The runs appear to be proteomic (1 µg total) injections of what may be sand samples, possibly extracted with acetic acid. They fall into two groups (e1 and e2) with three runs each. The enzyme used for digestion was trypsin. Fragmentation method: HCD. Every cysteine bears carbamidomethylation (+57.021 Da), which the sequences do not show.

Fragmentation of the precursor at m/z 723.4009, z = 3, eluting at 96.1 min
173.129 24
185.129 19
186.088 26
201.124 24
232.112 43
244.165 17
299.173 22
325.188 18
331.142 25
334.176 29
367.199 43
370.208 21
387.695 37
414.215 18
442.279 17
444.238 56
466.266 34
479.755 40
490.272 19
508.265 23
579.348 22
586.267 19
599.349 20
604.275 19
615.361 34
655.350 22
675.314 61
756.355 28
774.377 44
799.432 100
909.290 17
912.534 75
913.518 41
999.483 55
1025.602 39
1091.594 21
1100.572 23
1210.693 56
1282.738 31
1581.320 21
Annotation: 367.199 y3 +GYK, 466.266 y4 +V, 579.348 y5 +L, 799.432 y7 +GY, 912.534 y8 +I, 1025.602 y9 +L, 1210.693 y12 +GGA, 331.142 b3 +CVA, 604.275 b6 +TTA, 675.314 b7 +A, 774.377 b8 +V, 586.267 b6-H2O, 232.112 a2, 185.129 int LA, 186.088 int AGG, 299.173 int LAGG, 334.176 int IGY
Best candidate: CVATTAAVLAGGALIGYLVGYK
Est. probability: 99%
Mods: only the fixed ones | Theoretical neutral mass: 2167.1711 Da | Intensity explained: 52% | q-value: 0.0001 | Neutral mass: 2167.181 Da | Residues the ladder does not order: C1-A3, T4-A6, L9-A10, G11-A13, G16-Y17, G20-K22